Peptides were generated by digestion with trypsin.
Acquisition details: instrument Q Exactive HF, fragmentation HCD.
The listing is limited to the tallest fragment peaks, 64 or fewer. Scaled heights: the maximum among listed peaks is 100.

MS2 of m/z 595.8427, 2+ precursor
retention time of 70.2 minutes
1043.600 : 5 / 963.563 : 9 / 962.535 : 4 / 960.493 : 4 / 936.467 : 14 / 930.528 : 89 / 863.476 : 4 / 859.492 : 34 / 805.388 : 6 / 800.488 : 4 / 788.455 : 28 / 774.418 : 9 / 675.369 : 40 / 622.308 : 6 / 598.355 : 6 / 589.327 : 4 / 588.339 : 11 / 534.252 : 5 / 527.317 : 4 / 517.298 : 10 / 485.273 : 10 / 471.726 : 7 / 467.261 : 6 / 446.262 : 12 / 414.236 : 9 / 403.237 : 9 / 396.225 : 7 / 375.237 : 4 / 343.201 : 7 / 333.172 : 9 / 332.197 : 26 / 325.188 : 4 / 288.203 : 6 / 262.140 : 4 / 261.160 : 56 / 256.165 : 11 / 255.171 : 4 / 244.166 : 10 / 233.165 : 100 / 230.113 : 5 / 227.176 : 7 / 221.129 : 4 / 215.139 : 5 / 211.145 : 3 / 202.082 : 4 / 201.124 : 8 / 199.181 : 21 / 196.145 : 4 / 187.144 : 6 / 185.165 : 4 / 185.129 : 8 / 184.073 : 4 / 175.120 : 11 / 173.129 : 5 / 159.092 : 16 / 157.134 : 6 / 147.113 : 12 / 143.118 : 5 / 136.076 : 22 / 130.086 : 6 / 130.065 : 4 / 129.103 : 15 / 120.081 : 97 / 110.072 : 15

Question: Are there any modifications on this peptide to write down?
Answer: No, there is none to report.

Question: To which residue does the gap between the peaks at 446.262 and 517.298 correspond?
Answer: The peaks are 71.036 apart, matching alanine (A) with residue mass 71.037.

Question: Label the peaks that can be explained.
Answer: 120.08 [F immonium]; 129.10 [y1-H2O]; 130.09 [y1-NH3]; 147.11 [y1]; 157.13 [internal LA-CO]; 173.13 [internal LS-CO]; 185.13 [internal LA]; 201.12 [internal LS]; 230.11 [internal SAA]; 233.17 [a2]; 256.17 [internal LAA]; 261.16 [b2]; 262.14 [y2]; 332.20 [b3]; 343.20 [internal AALS]; 375.24 [a4]; 403.24 [b4]; 446.26 [y4]; 517.30 [y5]; 588.34 [y6]; 675.37 [y7]; 788.46 [y8]; 859.49 [y9]; 930.53 [y10]

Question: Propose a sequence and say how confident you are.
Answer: FLAALSAALADK (confidence 99%)

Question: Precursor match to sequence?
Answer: Using the theoretical m/z of 595.8426, one obtains an error of +0.1 ppm.

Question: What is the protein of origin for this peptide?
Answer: Hemoglobin, alpha adult 2 isoform X1 (hbaa2, A0AC58IQ12), residues 162 to 173.